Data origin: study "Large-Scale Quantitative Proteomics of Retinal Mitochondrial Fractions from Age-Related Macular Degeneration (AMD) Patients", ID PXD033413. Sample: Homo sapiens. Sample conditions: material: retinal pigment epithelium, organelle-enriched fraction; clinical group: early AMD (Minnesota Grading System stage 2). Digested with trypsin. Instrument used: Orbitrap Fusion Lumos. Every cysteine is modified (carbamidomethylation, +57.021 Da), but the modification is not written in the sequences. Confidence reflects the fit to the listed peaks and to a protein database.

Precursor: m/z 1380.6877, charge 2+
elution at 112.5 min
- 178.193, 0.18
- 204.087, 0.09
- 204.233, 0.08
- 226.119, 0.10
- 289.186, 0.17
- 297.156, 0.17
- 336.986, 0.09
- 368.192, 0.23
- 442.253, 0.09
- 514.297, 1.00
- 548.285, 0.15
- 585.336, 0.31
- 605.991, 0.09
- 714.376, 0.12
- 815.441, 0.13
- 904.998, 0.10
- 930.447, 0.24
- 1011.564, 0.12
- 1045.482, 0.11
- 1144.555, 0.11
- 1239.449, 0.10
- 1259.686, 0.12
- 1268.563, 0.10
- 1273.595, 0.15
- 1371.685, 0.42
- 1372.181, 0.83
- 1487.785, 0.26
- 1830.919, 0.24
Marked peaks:
| m/z | ion |
|---|---|
| 289.186 | y3 |
| 514.297 | y5 |
| 585.336 | y6 |
| 714.376 | y7 |
| 930.447 | y9 |
| 1045.482 | y10 |
| 1144.555 | y11 |
| 1273.595 | y12 |
| 548.285 | b4 |
| 815.441 | b7 |
| 1011.564 | b9 |
| 1259.686 | b11 |
| 1487.785 | b13 |
| 1830.919 | b16 |
| 1371.685 | prec-H2O^2+ |
| 1372.181 | prec-NH3^2+ |
| 226.119 | internal PQ |
| 297.156 | internal APQ |
| 368.192 | internal APQA |
Top candidate: EYVRPGLPVTFIDEVDSEEAPQAAK
How sure: 0.99
Elemental formula: C123H190N30O42; Monoisotopic mass: 2759.3654 Da; Precursor error: -1.6 ppm; Intensity explained: 84%; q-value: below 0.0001; Protein's organism: Homo sapiens; Measured neutral mass: 2759.361 Da